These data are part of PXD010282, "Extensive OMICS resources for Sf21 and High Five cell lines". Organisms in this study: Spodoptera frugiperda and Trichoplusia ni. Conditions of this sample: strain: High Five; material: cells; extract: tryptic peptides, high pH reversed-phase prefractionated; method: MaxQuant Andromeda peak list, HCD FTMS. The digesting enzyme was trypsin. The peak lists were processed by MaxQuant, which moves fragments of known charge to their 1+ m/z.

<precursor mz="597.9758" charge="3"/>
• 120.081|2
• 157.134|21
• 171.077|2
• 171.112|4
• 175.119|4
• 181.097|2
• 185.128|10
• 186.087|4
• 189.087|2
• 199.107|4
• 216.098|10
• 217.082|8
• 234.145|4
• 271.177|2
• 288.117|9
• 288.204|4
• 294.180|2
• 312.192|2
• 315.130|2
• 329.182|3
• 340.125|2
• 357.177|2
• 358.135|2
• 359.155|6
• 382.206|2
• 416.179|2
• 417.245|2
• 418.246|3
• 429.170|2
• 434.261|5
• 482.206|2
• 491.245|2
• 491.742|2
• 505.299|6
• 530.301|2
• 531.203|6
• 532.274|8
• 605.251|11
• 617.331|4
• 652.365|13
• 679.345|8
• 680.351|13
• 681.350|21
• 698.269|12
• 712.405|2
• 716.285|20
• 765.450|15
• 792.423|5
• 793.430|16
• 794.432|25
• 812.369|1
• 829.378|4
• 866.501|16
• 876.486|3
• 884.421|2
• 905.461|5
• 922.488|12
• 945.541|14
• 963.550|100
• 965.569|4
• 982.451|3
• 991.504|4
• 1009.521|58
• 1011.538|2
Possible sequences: {"TDAAGDGQIPTLFASISK": "99%"}
PTMs: none
Intensity explained: 49%
Backbone bonds with an ion: 13 of 17
From protein: Hydroxysteroid dehydrogenase-like protein 2 (LOC113494723, A0A7E5VL99)
Taxon: Trichoplusia ni
Peak identities:
• 120.081|2 F immonium
• 157.134|21 unknown
• 171.077|2 unknown
• 171.112|4 int. PT-CO
• 175.119|4 unknown
• 181.097|2 int. PT-H2O
• 185.128|10 unknown
• 186.087|4 int. GQ
• 189.087|2 a2
• 199.107|4 int. PT
• 216.098|10 unknown
• 217.082|8 b2
• 234.145|4 y2
• 271.177|2 unknown
• 288.117|9 b3
• 288.204|4 unknown
• 294.180|2 int. IPT-H2O
• 312.192|2 int. IPT
• 315.130|2 int. DAAG
• 329.182|3 unknown
• 340.125|2 unknown
• 357.177|2 unknown
• 358.135|2 int. GDGQ
• 359.155|6 b4
• 382.206|2 unknown
• 416.179|2 b5
• 417.245|2 unknown
• 418.246|3 unknown
• 429.170|2 unknown
• 434.261|5 y4
• 482.206|2 unknown
• 491.245|2 unknown
• 491.742|2 unknown
• 505.299|6 y5
• 530.301|2 y10-NH3++
• 531.203|6 b6
• 532.274|8 unknown
• 605.251|11 unknown
• 617.331|4 int. PTLFAS
• 652.365|13 y6
• 679.345|8 unknown
• 680.351|13 unknown
• 681.350|21 unknown
• 698.269|12 b8-H2O
• 712.405|2 unknown
• 716.285|20 b8
• 765.450|15 y7
• 792.423|5 unknown
• 793.430|16 unknown
• 794.432|25 unknown
• 812.369|1 unknown
• 829.378|4 b9
• 866.501|16 y8
• 876.486|3 unknown
• 884.421|2 unknown
• 905.461|5 unknown
• 922.488|12 unknown
• 945.541|14 y9-H2O
• 963.550|100 y9
• 965.569|4 unknown
• 982.451|3 unknown
• 991.504|4 unknown
• 1009.521|58 unknown
• 1011.538|2 unknown